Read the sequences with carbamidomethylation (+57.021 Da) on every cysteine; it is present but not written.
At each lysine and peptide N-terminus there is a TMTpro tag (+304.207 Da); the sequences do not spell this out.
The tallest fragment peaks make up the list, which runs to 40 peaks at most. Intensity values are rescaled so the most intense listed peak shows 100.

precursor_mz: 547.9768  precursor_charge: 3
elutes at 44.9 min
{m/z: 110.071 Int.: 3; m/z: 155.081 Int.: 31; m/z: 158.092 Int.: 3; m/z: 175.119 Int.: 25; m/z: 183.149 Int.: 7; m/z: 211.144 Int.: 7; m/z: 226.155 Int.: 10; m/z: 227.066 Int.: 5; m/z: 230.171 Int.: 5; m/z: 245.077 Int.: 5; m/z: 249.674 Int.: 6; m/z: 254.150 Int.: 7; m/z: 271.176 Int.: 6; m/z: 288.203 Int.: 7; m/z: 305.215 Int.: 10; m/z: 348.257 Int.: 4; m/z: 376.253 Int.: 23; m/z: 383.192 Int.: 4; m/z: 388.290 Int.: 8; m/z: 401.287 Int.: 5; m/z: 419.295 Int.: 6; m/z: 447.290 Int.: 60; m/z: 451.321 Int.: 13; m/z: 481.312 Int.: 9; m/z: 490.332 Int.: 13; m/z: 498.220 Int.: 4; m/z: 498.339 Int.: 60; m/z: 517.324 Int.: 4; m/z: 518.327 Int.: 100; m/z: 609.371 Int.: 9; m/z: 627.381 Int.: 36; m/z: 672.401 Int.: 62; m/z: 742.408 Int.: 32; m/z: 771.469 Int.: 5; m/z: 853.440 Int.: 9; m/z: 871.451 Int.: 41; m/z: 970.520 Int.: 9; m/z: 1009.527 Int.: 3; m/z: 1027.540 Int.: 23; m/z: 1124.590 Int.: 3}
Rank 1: AAAPGVEDEPLLR (near certain)
PTMs: only the fixed ones | Monoisotopic mass: 1640.9058 Da | Explained intensity: 94% | Backbone bonds with an ion: 12 of 12 | From protein: Ribonucleoside-diphosphate reductase subunit M2 (RRM2, P31350) | Position in protein: 62-74 | Protein's organism: Homo sapiens | Measured neutral mass: 1640.909 Da | Stretches of unproven order: none
Assigned peaks: 175.119 (y1), 288.203 (y2), 401.287 (y3), 498.339 (y4), 249.674 (y4^2), 627.381 (y5), 742.408 (y6), 871.451 (y7), 970.520 (y8), 1027.540 (y9), 1124.590 (y10), 376.253 (b1), 447.290 (b2), 518.327 (b3), 672.401 (b5), 771.469 (b6), 158.092 (y1-17), 271.176 (y2-17), 481.312 (y4-17), 609.371 (y5-18), 853.440 (y7-18), 1009.527 (y9-18), 348.257 (a1), 419.295 (a2), 490.332 (a3), 155.081 (internal-PG), 183.149 (internal-PL-28), 211.144 (internal-PL), 227.066 (internal-ED-18), 245.077 (internal-ED), 254.150 (internal-PGV), 383.192 (internal-PGVE), 498.220 (internal-PGVED), 305.215 (intact tag)

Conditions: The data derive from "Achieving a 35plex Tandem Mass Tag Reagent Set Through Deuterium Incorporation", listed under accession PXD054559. The specimen is from Homo sapiens. The sample: material: cells. Proteins were proteolysed with trypsin. Frag. method: HCD.